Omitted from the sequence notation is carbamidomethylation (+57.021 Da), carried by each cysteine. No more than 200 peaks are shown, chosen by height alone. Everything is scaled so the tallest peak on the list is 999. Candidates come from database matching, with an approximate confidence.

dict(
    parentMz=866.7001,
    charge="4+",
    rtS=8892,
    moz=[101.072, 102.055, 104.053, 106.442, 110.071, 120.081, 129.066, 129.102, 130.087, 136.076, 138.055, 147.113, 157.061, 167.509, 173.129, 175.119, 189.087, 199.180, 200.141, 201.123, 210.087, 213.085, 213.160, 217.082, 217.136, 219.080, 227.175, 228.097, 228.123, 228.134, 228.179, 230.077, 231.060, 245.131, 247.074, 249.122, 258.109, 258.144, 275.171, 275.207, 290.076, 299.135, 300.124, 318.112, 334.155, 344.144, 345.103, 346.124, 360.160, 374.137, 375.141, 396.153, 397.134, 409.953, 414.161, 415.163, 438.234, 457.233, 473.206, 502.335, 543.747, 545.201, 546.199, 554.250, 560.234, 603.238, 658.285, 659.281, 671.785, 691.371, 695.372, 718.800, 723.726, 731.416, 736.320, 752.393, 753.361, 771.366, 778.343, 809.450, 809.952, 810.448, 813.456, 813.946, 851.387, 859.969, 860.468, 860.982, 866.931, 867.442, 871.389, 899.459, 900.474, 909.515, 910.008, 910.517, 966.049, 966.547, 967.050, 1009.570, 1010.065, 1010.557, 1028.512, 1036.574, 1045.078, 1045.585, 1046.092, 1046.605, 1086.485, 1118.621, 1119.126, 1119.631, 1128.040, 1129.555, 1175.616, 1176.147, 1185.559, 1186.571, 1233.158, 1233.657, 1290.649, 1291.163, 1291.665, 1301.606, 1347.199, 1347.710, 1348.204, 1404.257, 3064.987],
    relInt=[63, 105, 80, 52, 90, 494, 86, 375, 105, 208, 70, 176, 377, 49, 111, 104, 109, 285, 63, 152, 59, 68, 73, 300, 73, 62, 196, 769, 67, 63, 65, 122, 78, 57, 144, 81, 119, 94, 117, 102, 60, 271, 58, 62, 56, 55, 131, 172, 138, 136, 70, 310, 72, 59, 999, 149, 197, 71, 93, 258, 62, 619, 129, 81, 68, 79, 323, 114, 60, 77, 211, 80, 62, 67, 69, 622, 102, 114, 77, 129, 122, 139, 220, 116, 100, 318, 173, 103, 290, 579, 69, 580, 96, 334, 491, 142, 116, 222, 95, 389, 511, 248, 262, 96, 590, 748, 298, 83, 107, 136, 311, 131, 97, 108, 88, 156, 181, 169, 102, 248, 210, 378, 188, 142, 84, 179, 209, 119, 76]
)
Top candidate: (+27.99)-QAADMILLDDNFASIVTGVEEGRLIFDNLKK 0.90
Modified residues: formylation on the N-terminus | Calculated monoisotopic mass: 3462.7705 Da | Precursor error: +0.2 ppm | Explained intensity: 61% | Cleavages seen: 20 of 30 | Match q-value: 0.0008 | Measured neutral mass: 3462.771 Da
Ion assignments: [(101.07, "Imm-Q"), (102.06, "Imm-E"), (104.05, "Imm-M"), (120.08, "Imm-F"), (129.07, "a1+"), (129.10, "y1-H2O+"), (130.09, "y1-NH3+"), (147.11, "y1+"), (157.06, "b1+"), (173.13, "SI-CO internal"), (199.18, "IL-CO internal"), (200.14, "NL-CO internal"), (201.12, "SI internal"), (210.09, "b2-H2O+"), (213.16, "IV internal"), (217.14, "MI-CO internal"), (219.08, "DM-CO internal"), (227.18, "IL internal"), (228.10, "b2+"), (228.13, "NL internal"), (230.08, "DN internal"), (231.06, "DD internal"), (245.13, "MI internal"), (247.07, "DM internal"), (258.11, "AAD internal"), (258.14, "VTG internal"), (275.21, "y2+"), (299.14, "b3+"), (318.11, "ADM internal"), (344.14, "LDD internal"), (345.10, "DDN internal"), (360.16, "DMI internal"), (396.15, "b4-H2O+"), (397.13, "b4-NH3+"), (414.16, "b4+"), (415.16, "b4+ 13C"), (502.34, "y4+"), (545.20, "b5+"), (546.20, "b5+ 13C"), (658.29, "b6+"), (731.42, "y12++"), (753.36, "b7-H2O+"), (771.37, "b7+"), (809.45, "y14++"), (809.95, "y14++ 13C"), (810.45, "y14++ 13C2"), (859.97, "y15++"), (860.47, "y15++ 13C"), (909.52, "y16++"), (966.05, "y17++"), (966.55, "y17++ 13C"), (967.05, "y17++ 13C2"), (1009.57, "y18++"), (1010.07, "y18++ 13C"), (1036.57, "y19-NH3++"), (1045.08, "y19++"), (1045.59, "y19++ 13C"), (1046.09, "y19++ 13C2"), (1118.62, "y20++"), (1119.13, "y20++ 13C"), (1119.63, "y20++ 13C2"), (1233.16, "y22++"), (1233.66, "y22++ 13C"), (1290.65, "y23++"), (1347.20, "y24++"), (1347.71, "y24++ 13C"), (1348.20, "y24++ 13C2")]

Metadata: This one is from Mus musculus. Sample conditions: genotype: wild type; material: forebrain; extract: integral membrane fraction (carbonate-extracted); time: adult. The digest was prepared with trypsin.